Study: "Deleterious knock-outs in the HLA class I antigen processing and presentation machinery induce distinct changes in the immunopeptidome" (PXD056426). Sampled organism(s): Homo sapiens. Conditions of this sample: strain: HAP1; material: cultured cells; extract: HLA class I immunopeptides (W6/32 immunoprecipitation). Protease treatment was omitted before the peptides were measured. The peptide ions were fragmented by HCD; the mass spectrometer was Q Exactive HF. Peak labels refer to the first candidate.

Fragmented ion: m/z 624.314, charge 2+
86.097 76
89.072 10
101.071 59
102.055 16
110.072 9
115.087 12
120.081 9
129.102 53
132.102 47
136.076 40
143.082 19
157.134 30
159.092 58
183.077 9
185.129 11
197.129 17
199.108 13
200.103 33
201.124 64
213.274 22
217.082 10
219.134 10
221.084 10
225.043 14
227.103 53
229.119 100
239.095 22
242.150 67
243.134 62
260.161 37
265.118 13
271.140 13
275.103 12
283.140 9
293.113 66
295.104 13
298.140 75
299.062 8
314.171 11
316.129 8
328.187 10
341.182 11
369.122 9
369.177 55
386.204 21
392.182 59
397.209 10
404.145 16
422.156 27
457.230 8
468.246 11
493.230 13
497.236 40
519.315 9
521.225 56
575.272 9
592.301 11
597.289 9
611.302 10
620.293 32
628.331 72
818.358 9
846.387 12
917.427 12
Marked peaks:
86.097,immonium L/I
101.071,immonium Q
102.055,immonium E
132.102,y1
136.076,immonium Y
201.124,a2
229.119,b2
242.150,y2-H2O
243.134,y2-NH3
260.161,y2
271.140,internal AAQ
298.140,internal PEA
314.171,y3-NH3
369.177,internal PEAA
392.182,b3
397.209,internal VPEA
404.145,internal EYE-H2O
422.156,internal EYE
493.230,a4
497.236,internal PEAAQ
521.225,b4
592.301,a5
611.302,y6-NH3
620.293,b5
628.331,y6
846.387,b7
917.427,b8
Possible sequences:
- VEYEVPEAAQL: almost certain
PTMs: none
Monoisotopic mass: 1246.6081 Da
Matched intensity: 62%
From protein: Poly(U)-binding-splicing factor PUF60 (PUF60, Q9UHX1)
Species: Homo sapiens
Precursor neutral mass: 1246.613 Da